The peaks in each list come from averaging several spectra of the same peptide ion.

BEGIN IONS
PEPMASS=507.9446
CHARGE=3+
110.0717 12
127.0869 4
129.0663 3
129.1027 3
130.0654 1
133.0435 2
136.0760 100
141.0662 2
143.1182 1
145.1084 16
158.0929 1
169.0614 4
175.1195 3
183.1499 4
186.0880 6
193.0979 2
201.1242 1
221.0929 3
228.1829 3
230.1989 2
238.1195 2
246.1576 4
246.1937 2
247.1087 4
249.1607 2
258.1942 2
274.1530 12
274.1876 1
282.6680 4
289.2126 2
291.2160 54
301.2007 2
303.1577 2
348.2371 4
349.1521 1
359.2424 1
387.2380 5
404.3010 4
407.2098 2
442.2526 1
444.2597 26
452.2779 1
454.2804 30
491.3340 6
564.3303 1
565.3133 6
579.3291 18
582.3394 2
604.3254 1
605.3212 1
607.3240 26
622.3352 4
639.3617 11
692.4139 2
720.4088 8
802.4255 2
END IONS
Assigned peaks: 136.0760 immonium Y, 291.2160 y1, 454.2804 y2, 444.2597 b3, 607.3240 b4, 579.3291 a4, 145.1084 cleaved tag, 274.1530 b1, 639.3617 y4, 720.4088 b5, 565.3133 y3-NH3, 186.0880 internal GQ, 387.2380 b2, 246.1576 a1, 622.3352 y4-NH3, 221.0929 internal GY, 193.0979 internal GY-CO, 802.4255 y5, 692.4139 a5, 582.3394 y3, 564.3303 y3-H2O, 359.2424 a2, 158.0929 internal GQ-CO, 349.1521 internal YGQ, 274.1876 y1-NH3
Suggested sequence: (+144.10)-EIGYLYGQYK(+144.10) (high, 99%)
Chemical formula: C67[13C]6H108N14[15N]2O19; Monoisotopic mass: 1520.8119 Da; Intensity explained: 79%; Residues the ladder does not order: none

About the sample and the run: Derived from Plasmodium falciparum. Tandem mass spectra were obtained by HCD.